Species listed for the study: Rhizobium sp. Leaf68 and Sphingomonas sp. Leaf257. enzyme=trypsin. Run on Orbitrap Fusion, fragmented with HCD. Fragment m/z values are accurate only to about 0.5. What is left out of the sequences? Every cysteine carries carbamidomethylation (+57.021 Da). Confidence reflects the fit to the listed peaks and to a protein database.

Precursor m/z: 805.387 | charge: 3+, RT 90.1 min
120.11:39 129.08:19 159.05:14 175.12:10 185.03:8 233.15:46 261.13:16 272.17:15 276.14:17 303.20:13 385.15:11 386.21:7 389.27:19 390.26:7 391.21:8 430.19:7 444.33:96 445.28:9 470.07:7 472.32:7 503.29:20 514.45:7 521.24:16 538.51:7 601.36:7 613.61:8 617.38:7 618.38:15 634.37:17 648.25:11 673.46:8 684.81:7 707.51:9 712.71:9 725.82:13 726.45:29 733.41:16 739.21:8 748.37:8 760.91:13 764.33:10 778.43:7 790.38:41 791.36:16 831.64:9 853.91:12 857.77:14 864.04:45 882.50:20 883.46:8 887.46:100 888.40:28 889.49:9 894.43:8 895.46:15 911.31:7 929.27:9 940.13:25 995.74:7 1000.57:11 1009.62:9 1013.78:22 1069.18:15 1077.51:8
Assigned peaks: y(1) 175.12; y(3) 303.20; y(5) 503.29; y(6) 618.38; y(7) 733.41; y(8) 790.38; y(9) 887.46; y(9)^2 444.33; y(10) 1000.57; y(15)^2 760.91; y(16)^2 853.91; y(17)^2 882.50; y(20)^2 1077.51; b(2) 261.13; b(3) 390.26; b(7) 894.43; b(13)^2 764.33; y(6)-NH3 601.36; b(5)-NH3 634.37; a(2) 233.15; immonium F 120.11; immonium W 159.05; y(8) M+1 791.36; y(9) M+1 888.40
Potential peptides:
- LFEFNGWGGKYDLPGDDTVGAR: 99%
Mods: none; Monoisotopic mass: 2413.1339 Da; Explained intensity: 55%; Cleavages seen: 13 of 21; Neutral mass: 2413.139 Da; Order not shown by the fragments: L1-F2, F4-N5, G8-D12, T18-V19, G20-A21